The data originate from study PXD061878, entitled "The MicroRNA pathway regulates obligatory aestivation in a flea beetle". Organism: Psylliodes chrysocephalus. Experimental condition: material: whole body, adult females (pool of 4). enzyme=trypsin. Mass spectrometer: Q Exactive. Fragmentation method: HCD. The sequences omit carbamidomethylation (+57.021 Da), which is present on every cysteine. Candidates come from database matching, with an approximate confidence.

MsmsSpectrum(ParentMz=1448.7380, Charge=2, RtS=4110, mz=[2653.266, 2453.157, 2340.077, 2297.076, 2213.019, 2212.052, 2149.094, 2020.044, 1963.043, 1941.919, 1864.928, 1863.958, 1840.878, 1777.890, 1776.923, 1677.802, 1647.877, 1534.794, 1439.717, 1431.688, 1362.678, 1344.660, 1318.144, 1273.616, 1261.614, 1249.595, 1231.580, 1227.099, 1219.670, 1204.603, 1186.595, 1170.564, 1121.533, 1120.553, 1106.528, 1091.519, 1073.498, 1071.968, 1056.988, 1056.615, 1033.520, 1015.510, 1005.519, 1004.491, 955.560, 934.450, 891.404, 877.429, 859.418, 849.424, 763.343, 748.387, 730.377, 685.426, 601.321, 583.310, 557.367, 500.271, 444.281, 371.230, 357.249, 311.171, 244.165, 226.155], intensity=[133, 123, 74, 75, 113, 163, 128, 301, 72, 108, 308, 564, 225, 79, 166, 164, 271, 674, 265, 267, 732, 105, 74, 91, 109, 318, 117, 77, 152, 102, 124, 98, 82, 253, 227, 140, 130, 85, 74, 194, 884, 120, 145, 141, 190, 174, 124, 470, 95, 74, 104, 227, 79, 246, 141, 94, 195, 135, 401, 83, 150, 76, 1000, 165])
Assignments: none
Possible sequences: no peptide assigned